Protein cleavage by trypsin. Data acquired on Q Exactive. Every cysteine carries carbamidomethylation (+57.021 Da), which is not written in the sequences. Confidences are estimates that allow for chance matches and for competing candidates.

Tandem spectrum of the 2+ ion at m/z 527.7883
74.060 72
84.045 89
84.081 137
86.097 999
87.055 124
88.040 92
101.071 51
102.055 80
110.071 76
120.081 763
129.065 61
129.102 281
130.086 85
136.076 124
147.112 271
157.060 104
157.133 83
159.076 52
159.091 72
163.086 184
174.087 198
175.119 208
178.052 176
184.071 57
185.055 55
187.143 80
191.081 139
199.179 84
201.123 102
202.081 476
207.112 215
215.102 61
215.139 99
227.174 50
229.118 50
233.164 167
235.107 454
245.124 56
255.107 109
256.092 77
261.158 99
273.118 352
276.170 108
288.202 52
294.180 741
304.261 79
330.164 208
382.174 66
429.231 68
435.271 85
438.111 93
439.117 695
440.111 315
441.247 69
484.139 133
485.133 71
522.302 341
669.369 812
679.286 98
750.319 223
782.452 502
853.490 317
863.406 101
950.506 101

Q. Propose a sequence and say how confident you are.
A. NSALFSFLR
Conf.: secure, 99%

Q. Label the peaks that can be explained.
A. 86.097 = imm L/I, 669.369 = y5, 120.081 = imm F, 782.452 = y6, 202.081 = b2, 235.107 = internal FS, 273.118 = b3, 522.302 = y4, 853.490 = y7, 207.112 = internal FS-CO, 175.119 = y1, 174.087 = a2, 233.164 = internal LF-CO, 87.055 = a1, 255.107 = b3-H2O, 261.158 = internal LF, 435.271 = y3, 256.092 = b3-NH3, 382.174 = internal FSF, 184.071 = b2-H2O, 245.124 = a3, 185.055 = b2-NH3, 159.076 = internal SA, 288.202 = y2